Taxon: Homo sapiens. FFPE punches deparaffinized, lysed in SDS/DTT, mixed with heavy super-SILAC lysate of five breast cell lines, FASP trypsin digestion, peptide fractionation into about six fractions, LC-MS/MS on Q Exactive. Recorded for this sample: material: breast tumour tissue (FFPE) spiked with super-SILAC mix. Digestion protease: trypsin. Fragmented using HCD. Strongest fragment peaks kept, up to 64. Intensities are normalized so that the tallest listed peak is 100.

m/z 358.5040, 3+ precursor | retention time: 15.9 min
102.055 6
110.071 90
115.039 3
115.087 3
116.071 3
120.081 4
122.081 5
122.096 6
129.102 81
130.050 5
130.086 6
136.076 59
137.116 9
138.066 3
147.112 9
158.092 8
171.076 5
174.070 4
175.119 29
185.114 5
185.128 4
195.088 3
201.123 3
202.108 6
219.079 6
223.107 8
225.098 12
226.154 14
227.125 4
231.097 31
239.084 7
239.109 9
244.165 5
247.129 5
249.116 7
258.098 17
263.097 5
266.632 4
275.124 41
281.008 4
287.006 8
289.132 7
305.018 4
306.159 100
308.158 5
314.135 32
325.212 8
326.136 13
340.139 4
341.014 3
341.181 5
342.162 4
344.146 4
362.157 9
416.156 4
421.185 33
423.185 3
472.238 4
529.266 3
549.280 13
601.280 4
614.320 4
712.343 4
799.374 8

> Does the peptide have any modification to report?
No modification to report.

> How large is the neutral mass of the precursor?
Evaluating 3 × (m/z − 1.00728) gives 1072.490 Da.

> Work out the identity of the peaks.
175.119 (y1 +R) | 306.159 (y2 +M) | 421.185 (y3 +D) | 549.280 (y4 +K) | 712.343 (y5 +Y) | 799.374 (y6 +S) | 275.124 (b2 +HH) | 138.066 (b2^2) | 362.157 (b3 +S) | 158.092 (y1-17) | 289.132 (y2-17) | 266.632 (y4-17^2) | 344.146 (b3-18) | 247.129 (a2) | 225.098 (internal HS) | 110.071 (Imm-H) | 136.076 (Imm-Y)

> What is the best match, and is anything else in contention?
#1 HHSYKDMR - firm

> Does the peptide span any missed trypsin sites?
The sequence shows 1: after K5.